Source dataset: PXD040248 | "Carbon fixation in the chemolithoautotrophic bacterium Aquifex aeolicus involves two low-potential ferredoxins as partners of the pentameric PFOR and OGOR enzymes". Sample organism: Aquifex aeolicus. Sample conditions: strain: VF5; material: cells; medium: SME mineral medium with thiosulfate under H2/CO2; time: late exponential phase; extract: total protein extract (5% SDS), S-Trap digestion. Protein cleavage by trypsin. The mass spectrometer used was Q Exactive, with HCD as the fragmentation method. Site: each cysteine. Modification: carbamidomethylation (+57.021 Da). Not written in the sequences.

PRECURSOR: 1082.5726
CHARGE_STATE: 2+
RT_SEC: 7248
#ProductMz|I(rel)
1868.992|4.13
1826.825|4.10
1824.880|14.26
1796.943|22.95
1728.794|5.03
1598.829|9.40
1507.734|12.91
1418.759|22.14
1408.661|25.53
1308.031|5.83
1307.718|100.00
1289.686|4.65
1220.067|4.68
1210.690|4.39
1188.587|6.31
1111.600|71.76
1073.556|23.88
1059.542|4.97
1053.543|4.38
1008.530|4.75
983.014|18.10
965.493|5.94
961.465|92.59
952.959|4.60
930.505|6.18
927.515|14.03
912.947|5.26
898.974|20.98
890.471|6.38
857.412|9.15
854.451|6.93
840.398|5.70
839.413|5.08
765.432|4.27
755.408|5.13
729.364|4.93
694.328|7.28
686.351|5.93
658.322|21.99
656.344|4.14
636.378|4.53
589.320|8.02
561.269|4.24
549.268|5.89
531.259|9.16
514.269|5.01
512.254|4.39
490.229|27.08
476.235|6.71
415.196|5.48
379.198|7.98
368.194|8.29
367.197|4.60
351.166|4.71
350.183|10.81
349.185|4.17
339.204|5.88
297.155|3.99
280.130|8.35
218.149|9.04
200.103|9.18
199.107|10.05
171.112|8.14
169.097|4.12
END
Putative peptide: QAPAPTYQPVPSPQILEEAK
Confidence in the match: 99%
Competing matches: none
PTMs: none | Intensity explained: 63% | Cleavages seen: 11 of 19 | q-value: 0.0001 | From protein: Ribonuclease Y (rny, O67622) | Measured neutral mass: 2163.131 Da
Peak identities: 1307.72 is y12 | 1111.60 is y10 | 490.23 is internal PTYQ | 1073.56 is precursor-H2O++ | 1796.94 is y16 | 1418.76 is y13-NH3 | 658.32 is internal PAPTYQ | 898.97 is y16++ | 983.01 is y18++ | 927.52 is y8 | 350.18 is b4-H2O | 199.11 is internal PT | 1598.83 is y14 | 200.10 is b2 | 857.41 is b8 | 218.15 is y2 | 280.13 is b3-NH3 | 368.19 is b4 | 171.11 is internal PT-CO | 589.32 is y5 | 476.24 is y4 | 890.47 is y16-NH3++ | 686.35 is internal PTYQPV | 549.27 is b6-NH3 | 339.20 is internal PQI | 840.40 is b8-NH3 | 839.41 is b8-H2O | 729.36 is b7 | 351.17 is b4-NH3 | 367.20 is internal PAPT | 1053.54 is b10 | 169.10 is internal AP | 297.16 is b3